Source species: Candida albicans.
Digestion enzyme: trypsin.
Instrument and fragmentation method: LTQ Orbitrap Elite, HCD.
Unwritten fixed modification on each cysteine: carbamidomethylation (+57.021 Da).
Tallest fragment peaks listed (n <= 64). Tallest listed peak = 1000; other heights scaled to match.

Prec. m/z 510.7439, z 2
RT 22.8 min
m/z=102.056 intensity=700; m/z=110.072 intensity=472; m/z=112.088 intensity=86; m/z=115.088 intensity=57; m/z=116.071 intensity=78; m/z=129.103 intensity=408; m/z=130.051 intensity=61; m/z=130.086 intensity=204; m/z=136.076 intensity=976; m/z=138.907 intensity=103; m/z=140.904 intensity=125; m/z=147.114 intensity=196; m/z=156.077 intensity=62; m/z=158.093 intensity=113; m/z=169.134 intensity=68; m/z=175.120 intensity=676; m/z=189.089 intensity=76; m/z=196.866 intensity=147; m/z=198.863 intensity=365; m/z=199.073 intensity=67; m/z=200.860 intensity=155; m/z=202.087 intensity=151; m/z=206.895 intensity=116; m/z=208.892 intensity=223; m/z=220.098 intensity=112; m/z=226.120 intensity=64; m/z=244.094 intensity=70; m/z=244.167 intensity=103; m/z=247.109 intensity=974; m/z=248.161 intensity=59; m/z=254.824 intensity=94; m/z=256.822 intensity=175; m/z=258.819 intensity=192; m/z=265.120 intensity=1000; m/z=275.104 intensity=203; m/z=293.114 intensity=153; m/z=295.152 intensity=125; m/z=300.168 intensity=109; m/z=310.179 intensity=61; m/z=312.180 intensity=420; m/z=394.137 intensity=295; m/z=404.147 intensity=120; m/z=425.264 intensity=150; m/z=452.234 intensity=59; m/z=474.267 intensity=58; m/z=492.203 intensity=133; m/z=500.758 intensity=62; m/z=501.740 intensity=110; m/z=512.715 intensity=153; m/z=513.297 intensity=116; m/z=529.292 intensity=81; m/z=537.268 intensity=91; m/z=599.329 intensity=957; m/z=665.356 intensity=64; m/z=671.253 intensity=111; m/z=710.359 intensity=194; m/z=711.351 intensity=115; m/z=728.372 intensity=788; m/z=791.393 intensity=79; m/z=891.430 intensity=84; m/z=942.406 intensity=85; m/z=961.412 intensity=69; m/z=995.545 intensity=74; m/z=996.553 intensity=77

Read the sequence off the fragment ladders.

Precursor record: m/z 510.7439 | charge 2+ | neutral mass 1019.473 Da.

y series, read from the C-terminus, starting from water plus a proton (19.018):
y1 175.120: +156.102 = R
y2 312.180: +137.060 = H
y3 425.264: +113.084 = L/I
y5 599.329: +174.065 = a mass that would fit S + S
y6 728.372: +129.043 = E
y7 891.430: +163.058 = Y
MH+ exceeds the last y ion by 129.05, corresponding to E

What the steps support is EYE<gap 174.065>LHR; they leave the rest open. Read L as L or I.

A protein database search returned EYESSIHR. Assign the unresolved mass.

SS weighs 174.064, for the gap of 174.065.
Calculated mass 1019.467 Da; observed 1019.473 Da.

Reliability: confident, 99%
Peak annotations:
175.120  y1 +R
312.180  y2 +H
425.264  y3 +I
599.329  y5 +SS
300.168  y5++
728.372  y6 +E
891.430  y7 +Y
293.114  b2 +EY
158.093  y1-NH3
295.152  y2-NH3
710.359  y6-H2O
711.351  y6-NH3
275.104  b2-H2O
404.147  b3-H2O
102.056  a1
265.120  a2
501.740  precursor-H2O++
110.072  immonium H
112.088  immonium R-NH3
136.076  immonium Y